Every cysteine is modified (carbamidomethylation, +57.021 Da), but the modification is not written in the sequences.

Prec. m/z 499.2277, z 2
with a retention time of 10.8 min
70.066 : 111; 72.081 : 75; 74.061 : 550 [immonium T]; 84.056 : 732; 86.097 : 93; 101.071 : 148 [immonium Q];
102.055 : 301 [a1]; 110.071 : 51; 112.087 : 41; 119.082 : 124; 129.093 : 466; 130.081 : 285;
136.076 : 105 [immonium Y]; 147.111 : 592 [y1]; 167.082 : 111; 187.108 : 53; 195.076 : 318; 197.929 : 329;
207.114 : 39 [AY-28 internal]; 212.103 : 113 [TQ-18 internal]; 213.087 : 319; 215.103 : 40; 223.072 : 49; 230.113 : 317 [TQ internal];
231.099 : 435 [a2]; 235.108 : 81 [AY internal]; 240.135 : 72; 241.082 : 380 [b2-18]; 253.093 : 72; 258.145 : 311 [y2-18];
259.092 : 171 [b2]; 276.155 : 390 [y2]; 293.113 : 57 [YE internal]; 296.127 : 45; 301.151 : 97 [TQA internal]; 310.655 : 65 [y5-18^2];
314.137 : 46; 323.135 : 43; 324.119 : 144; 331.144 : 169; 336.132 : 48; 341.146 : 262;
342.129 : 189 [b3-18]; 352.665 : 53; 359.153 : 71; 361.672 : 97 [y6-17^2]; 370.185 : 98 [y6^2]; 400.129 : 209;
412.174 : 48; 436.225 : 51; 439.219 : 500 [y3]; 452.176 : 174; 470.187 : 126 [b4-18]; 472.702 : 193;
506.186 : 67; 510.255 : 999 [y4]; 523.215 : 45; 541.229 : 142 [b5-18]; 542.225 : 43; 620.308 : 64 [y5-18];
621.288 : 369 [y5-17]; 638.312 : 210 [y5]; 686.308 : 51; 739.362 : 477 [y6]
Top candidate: EETQAYEK
Confidence: near certain, 99%
Calculated mass: 996.4400 Da
Precursor error: +0.8 ppm
Protein: Mucin-2 (Fcgbp, E9Q9C6)
Observed mass: 996.441 Da
Specificity: one end was not made by the enzyme
Order not fixed by the main ion series: none

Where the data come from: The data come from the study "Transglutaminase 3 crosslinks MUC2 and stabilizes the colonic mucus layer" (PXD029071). Sample: Mus musculus. Recorded for this sample: strain: C57BL/6N; material: colonic mucus, MUC2 gel band; genotype: wild type. The protease here was trypsin. Measurements were performed with Q Exactive HF as the instrument.